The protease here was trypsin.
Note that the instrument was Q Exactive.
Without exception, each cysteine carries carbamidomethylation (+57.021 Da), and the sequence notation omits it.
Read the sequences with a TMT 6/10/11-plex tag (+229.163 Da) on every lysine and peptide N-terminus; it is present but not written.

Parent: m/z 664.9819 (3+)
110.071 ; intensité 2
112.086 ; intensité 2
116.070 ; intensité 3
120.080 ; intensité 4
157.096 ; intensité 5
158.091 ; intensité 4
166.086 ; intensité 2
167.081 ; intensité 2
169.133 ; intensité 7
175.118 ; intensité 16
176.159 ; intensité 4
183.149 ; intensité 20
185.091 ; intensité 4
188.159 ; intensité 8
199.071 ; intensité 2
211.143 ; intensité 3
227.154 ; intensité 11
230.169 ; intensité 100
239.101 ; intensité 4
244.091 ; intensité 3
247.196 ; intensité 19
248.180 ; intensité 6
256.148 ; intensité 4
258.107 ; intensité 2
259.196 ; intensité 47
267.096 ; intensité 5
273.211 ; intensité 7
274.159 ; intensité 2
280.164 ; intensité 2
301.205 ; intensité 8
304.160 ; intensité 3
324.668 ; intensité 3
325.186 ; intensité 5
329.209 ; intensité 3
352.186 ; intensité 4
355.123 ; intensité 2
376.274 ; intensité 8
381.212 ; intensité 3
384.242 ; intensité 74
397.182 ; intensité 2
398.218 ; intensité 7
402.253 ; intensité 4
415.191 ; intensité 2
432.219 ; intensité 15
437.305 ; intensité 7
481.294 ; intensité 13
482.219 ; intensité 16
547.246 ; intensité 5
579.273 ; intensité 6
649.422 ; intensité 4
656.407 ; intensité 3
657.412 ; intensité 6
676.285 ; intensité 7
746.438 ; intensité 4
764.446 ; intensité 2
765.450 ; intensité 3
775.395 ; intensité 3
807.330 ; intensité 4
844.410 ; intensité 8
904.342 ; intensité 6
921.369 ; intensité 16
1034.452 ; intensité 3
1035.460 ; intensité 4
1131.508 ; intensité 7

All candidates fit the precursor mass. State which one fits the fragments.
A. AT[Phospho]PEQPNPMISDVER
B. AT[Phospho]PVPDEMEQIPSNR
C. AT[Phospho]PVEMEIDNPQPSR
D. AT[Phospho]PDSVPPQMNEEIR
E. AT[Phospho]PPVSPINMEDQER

The answer is E. Ion types: b and y; matched: 5 for A, 5 for B, 4 for C, 4 for D and 13 for E.

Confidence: secure, 99%
Matched peaks:
imm R-NH3 112.09
y1-NH3 158.09
y1 175.12
cleaved tag 230.17
a1 273.21
b1 301.21
y2 304.16
internal PIN 325.19
internal PPVS 381.21
b2-H3PO4 384.24
y3-NH3 415.19
y3 432.22
b3-H3PO4 481.29
b2 482.22
y4 547.25
b3 579.27
y5 676.29
b6-H3PO4 764.45
b5 775.40
y6 807.33
b6-H2O 844.41
y7-NH3 904.34
y7 921.37
y8 1034.45
y9 1131.51